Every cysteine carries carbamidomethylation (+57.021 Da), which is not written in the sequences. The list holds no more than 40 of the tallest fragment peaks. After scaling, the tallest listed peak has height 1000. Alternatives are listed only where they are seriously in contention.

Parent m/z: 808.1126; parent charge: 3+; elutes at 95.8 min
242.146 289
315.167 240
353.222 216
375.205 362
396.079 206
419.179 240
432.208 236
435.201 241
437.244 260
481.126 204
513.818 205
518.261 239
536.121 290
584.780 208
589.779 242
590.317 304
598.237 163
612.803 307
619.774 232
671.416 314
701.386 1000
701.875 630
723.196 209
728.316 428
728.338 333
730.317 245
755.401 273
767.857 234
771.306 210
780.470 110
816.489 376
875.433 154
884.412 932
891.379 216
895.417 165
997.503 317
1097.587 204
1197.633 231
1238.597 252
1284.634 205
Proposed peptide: LAIIEYIPLLASQLGVGFFDDK
ID confidence: low, 60%
Next best: n/a
Fragment annotation: y6 = 728.316; y8 = 884.412; y9 = 997.503; y14²⁺ = 755.401; b7 = 816.489

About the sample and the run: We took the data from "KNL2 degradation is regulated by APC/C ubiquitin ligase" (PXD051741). The sample originates from Arabidopsis thaliana. The digesting enzyme was trypsin. Instrument of acquisition: maXis.